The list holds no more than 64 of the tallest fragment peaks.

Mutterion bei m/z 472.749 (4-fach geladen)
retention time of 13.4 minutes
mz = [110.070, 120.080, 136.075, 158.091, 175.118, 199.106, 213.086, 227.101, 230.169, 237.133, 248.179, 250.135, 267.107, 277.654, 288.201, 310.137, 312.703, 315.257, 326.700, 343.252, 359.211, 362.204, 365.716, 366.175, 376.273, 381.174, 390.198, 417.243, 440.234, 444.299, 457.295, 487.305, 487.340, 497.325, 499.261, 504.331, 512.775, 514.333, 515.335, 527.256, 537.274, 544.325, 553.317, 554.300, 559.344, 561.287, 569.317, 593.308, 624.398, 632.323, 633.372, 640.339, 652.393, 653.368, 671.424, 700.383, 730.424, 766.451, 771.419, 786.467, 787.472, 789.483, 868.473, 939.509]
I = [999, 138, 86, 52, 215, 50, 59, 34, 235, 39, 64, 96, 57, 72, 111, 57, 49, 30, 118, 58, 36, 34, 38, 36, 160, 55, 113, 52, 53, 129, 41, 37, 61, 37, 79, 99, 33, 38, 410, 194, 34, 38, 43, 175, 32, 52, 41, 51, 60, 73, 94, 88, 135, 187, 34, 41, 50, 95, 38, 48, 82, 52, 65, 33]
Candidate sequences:
#1 (+229.16)-C(+57.02)HIPPDAPAFIQHR (prob. 0.99)
Modifications: a TMT 6/10/11-plex tag on the N-terminus and carbamidomethylation on C1
Share of listed intensity explained: 42%
Neutral mass: 1886.967 Da
Peak assignments: 110.07 H immonium, 120.08 F immonium, 158.09 y1-17, 175.12 y1, 230.17 whole tag, 310.14 internal PPD, 362.20 a1, 381.17 internal PPDA, 390.20 b1, 440.23 y3, 499.26 a2, 527.26 b2, 553.32 y4, 640.34 b3, 700.38 y5, 771.42 y6, 868.47 y7, 939.51 y8

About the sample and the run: Proteolysis was carried out with trypsin. These are HCD spectra.